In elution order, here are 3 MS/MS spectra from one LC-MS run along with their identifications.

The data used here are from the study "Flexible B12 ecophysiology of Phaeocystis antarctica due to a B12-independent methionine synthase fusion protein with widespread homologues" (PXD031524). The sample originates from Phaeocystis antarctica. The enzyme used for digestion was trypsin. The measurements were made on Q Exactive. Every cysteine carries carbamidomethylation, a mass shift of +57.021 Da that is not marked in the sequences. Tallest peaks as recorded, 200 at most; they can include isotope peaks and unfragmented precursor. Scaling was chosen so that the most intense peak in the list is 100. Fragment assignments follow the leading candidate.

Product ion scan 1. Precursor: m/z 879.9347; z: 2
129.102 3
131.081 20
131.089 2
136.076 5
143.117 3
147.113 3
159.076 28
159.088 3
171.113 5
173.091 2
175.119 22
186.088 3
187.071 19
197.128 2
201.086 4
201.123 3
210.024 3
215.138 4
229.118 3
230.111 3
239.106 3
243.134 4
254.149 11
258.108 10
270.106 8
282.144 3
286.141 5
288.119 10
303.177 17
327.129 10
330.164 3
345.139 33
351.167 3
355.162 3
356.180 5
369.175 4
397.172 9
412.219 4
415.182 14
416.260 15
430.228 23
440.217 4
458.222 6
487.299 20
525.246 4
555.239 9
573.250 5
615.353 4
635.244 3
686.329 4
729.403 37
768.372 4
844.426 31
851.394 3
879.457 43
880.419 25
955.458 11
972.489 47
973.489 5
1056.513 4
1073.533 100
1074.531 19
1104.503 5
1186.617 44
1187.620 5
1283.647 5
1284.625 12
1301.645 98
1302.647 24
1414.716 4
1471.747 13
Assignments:
131.081,a2
143.117,int GI-CO
159.076,b2
171.113,int GI
173.091,int AE-CO
175.119,y1
187.071,int EG
197.128,int LT-H2O
201.086,int AE
201.123,int ID-CO
215.138,int LT
229.118,int ID
230.111,int TQ
258.108,int AEG
270.106,b3-H2O
286.141,int GID
288.119,b3
303.177,y2
327.129,b4-H2O
330.164,int DLT
345.139,b4
415.182,int EGID
416.260,y3
430.228,a5
440.217,b5-H2O
458.222,b5
487.299,y4
555.239,b6-H2O
573.250,b6
615.353,y5
686.329,b7
729.403,y6
844.426,y7
955.458,y8-NH3
972.489,y8
973.489,y8 isotope
1056.513,y9-NH3
1073.533,y9
1074.531,y9 isotope
1186.617,y10
1187.620,y10 isotope
1284.625,y11-NH3
1301.645,y11
1302.647,y11 isotope
1414.716,y12
1471.747,y13
Suggested sequence: SAEGIDLTQDNQALQR, 0.99
Cleavages seen: 14 of 15 | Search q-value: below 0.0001 | Organism: Phaeocystis antarctica | Precursor neutral mass: 1757.855 Da

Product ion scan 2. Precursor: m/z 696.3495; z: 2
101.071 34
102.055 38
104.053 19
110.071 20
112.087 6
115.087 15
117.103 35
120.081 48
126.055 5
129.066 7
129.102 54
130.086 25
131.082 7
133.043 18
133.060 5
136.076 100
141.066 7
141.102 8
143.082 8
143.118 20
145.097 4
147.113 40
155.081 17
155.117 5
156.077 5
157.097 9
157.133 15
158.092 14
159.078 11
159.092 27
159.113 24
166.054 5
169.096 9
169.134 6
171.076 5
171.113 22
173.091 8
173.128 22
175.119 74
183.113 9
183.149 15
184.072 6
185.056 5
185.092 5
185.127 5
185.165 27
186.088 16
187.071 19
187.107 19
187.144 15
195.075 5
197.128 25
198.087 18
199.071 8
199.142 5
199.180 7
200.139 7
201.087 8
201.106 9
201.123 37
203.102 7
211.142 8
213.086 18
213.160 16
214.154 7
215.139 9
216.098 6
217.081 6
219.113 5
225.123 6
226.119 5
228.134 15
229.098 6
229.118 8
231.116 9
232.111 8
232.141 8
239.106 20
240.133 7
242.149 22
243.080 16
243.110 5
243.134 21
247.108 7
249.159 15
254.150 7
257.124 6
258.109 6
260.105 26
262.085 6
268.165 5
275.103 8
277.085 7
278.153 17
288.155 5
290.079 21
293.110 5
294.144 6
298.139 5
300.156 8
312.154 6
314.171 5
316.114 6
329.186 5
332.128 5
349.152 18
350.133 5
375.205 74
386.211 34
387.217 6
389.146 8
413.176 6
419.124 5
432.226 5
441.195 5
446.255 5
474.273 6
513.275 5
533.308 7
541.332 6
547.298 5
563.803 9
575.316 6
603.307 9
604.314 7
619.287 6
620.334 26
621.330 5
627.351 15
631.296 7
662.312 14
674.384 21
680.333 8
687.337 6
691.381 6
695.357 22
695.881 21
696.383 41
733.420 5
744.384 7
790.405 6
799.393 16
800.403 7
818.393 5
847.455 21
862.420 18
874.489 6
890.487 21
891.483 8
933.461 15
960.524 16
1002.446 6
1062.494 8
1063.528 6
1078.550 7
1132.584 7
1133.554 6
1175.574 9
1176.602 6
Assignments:
102.055,E immonium
104.053,M immonium
129.102,y1-H2O
130.086,y1-NH3
133.043,C(cam) immonium
147.113,y1
232.111,a2
260.105,b2
278.153,y2
329.186,y6-NH3++
375.205,y3
389.146,b3
474.273,y4
575.316,y5
674.384,y6
687.337,precursor-H2O++
874.489,y8
1132.584,y10
Suggested sequence: VCEESIVTVPMK, 0.90
Cleavages seen: 9 of 11 | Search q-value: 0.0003 | Organism: Phaeocystis antarctica | Precursor neutral mass: 1390.684 Da

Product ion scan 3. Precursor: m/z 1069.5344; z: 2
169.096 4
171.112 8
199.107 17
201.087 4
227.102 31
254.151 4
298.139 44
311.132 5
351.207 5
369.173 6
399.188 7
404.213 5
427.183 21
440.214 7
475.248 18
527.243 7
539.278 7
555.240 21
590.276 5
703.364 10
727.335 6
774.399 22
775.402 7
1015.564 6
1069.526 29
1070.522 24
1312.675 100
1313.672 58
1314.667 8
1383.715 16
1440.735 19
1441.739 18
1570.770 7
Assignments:
169.096,int AP
171.112,b2
199.107,int TP
201.087,int EA
227.102,int PE
254.151,b3-H2O
298.139,int PEA
351.207,b4-H2O
399.188,int TPEA
404.213,y4
427.183,int PEAE
440.214,int PAEAA
475.248,y5
539.278,int PAEAAV
555.240,int PEAEGA
590.276,y6
703.364,y7
774.399,y8
775.402,y8 isotope
1312.675,y14
1313.672,y14 isotope
1314.667,y14 2nd isotope
1383.715,y15
1440.735,y16
1441.739,y16 isotope
Suggested sequence: AVTPEAEGAPAEAAVALDADAAK, 0.90
Cleavages seen: 9 of 22 | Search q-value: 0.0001 | Organism: Phaeocystis antarctica | Precursor neutral mass: 2137.054 Da